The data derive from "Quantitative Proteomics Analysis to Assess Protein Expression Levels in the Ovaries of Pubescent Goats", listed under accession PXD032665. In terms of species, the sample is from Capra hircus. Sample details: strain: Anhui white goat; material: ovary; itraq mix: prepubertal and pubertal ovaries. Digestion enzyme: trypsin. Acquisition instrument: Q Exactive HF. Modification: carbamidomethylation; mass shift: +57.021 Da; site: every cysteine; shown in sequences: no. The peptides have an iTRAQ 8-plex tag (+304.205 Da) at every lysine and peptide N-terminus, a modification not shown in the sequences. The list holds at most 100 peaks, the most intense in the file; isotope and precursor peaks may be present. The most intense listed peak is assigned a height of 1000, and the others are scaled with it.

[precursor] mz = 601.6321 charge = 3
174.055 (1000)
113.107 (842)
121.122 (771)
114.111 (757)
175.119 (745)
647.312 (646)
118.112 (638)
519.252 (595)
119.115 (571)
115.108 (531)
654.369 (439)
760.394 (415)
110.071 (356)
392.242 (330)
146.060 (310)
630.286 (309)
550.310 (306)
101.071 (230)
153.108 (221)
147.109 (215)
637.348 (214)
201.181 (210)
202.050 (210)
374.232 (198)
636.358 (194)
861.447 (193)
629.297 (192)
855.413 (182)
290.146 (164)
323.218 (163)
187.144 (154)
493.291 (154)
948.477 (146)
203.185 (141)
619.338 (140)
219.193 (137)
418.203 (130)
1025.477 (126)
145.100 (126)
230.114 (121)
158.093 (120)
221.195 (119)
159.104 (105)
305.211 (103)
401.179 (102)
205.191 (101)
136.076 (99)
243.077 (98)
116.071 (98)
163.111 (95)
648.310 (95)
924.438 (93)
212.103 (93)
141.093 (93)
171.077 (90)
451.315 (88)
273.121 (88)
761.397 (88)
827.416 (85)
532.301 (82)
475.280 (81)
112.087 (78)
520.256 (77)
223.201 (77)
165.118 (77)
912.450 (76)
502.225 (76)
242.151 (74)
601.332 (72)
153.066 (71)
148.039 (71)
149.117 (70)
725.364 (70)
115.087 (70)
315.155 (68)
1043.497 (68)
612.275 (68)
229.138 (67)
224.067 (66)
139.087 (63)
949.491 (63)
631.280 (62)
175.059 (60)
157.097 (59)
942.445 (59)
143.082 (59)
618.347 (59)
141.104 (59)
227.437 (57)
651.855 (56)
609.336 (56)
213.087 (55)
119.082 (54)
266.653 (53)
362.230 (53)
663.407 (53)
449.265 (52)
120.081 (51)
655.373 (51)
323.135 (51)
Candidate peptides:
  STGSW[+31.9898]STLQTQDR | strong, 90%
Elemental formula: C67[13C]7H119N22[15N]O29
Calculated monoisotopic mass: 1801.8749 Da
Intensity explained: 61%
Backbone bonds with an ion: 12 of 12
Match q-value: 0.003
Stretches of unproven order: none
Fragment ions: 113.11 is reporter; 121.12 is reporter; 114.11 is reporter; 175.12 is y1; 647.31 is y5; 118.11 is reporter; 519.25 is y4; 119.12 is reporter; 115.11 is reporter; 760.39 is y6; 392.24 is b1; 630.29 is y5-NH3; 550.31 is b3; 101.07 is imm(Q); 637.35 is b4; 861.45 is y7; 629.30 is y5-H2O; 855.41 is b5; 290.15 is y2; 493.29 is b2; 948.48 is y8; 619.34 is b4-H2O; 418.20 is y3; 1025.48 is b7-H2O; 230.11 is int QT; 158.09 is y1-NH3; 305.21 is whole tag; 401.18 is y3-NH3; 648.31 is y5 iso1; 924.44 is b6-H2O; 212.10 is int QT-H2O; 273.12 is y2-NH3; 761.40 is y6 iso1; 827.42 is a5; 532.30 is b3-H2O; 475.28 is b2-H2O; 112.09 is imm(R-NH3); 520.26 is y4 iso1; 502.23 is y4-NH3; 242.15 is int LQ; 315.16 is y5-H2O++; 1043.50 is b7; 942.45 is b6